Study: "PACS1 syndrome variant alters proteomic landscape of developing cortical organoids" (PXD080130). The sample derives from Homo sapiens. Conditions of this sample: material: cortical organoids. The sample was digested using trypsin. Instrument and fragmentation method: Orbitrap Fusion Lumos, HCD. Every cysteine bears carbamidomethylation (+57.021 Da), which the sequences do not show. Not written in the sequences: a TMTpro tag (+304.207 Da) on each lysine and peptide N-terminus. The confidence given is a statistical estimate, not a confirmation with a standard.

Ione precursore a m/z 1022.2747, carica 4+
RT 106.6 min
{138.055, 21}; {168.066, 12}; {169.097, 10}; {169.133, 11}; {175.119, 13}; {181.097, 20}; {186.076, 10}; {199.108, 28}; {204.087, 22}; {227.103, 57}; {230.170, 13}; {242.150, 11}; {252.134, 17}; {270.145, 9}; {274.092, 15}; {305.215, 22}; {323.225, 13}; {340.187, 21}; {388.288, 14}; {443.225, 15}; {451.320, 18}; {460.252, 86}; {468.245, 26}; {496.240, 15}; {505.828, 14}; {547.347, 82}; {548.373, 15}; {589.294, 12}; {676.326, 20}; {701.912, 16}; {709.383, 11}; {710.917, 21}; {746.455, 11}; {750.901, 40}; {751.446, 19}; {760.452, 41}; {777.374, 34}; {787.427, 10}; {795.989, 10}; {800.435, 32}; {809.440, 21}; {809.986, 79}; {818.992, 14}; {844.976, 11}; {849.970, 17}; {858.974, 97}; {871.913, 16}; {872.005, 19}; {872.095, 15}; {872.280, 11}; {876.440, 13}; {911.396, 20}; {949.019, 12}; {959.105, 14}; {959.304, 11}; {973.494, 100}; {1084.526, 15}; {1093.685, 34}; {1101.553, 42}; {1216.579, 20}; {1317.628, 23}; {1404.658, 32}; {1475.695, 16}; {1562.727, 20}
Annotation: y1 +R 175.119; y4 +PTS 460.252; y5 +E 589.294; y6 +S 676.326; y7 +T 777.374; y8 +V 876.440; y9 +P 973.494; y10 +Q 1101.553; y11 +D 1216.579; y12 +T 1317.628; y13 +S 1404.658; y14 +A 1475.695; y15 +S 1562.727; b4^2 505.828; b7^2 +T[Phospho]PE 709.383; b9^2 +TV 809.440; b10^2 +V 858.974; y4-17 443.225; y10-17 1084.526; b5-98 1093.685; b5-98^2 547.347; b8-98^2 710.917; b8-18^2 750.901; b9-98^2 760.452; b9-18^2 800.435; b10-98^2 809.986; b10-18^2 849.970; b12-18^2 949.019; int AP 169.097; int PT-18 181.097; int PT 199.108; int PE 227.103; int LQ 242.150; int PTA-18 252.134; int PTA 270.145; int PEL 340.187; int PELQ 468.245; int PTAPE 496.240; intact tag 305.215
Hits:
1. SSVKT[Phospho]PETVVPTAPELQASASTDQPVTSEPTSR | 0.80
2. S[Phospho]SVKTPETVVPTAPELQASASTDQPVTSEPTSR | 0.15
The fragments leave the site open.
Source protein: Mediator of DNA damage checkpoint protein 1 (MDC1, Q14676)